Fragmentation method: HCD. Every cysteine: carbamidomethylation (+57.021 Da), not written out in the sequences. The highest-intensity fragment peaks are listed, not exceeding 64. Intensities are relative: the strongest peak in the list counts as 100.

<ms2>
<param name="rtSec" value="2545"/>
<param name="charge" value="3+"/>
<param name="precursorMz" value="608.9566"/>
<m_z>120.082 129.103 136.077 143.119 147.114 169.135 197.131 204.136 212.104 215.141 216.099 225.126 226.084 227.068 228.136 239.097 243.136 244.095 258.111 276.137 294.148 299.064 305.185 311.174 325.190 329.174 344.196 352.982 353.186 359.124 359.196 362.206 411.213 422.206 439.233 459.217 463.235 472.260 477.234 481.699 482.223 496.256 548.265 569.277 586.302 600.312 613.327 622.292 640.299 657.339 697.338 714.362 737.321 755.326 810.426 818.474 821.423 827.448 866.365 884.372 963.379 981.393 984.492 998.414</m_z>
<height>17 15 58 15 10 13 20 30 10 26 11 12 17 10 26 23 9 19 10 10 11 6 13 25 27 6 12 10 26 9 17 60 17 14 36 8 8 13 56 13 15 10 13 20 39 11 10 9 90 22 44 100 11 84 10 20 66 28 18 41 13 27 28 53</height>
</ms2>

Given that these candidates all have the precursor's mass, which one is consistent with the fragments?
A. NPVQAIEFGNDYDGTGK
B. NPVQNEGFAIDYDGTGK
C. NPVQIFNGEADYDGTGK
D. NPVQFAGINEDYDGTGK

NPVQFAGINEDYDGTGK, listed as D.

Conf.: 99%
Fragment assignments: y1 (147.11) | y2 (204.14) | y3 (305.19) | y4 (362.21) | y5 (477.23) | y6 (640.30) | y7 (755.33) | y8 (884.37) | y9 (998.41) | b2 (212.10) | b3 (311.17) | b4 (439.23) | b5 (586.30) | b6 (657.34) | b7 (714.36) | b8 (827.45) | y1-18 (129.10) | y4-18 (344.20) | y6-18 (622.29) | y7-18 (737.32) | y8-18 (866.37) | y9-17 (981.39) | b3-17 (294.15) | b4-17 (422.21) | b5-17 (569.28) | b7-17 (697.34) | b8-17 (810.43) | internal PV-28 (169.14) | internal PV (197.13) | internal GTG (216.10) | internal NE-18 (226.08) | internal VQ (228.14) | internal NE (244.10) | internal QF (276.14) | internal PVQ (325.19) | internal NED (359.12) | internal PVQF (472.26) | imm(F) (120.08) | imm(Y) (136.08)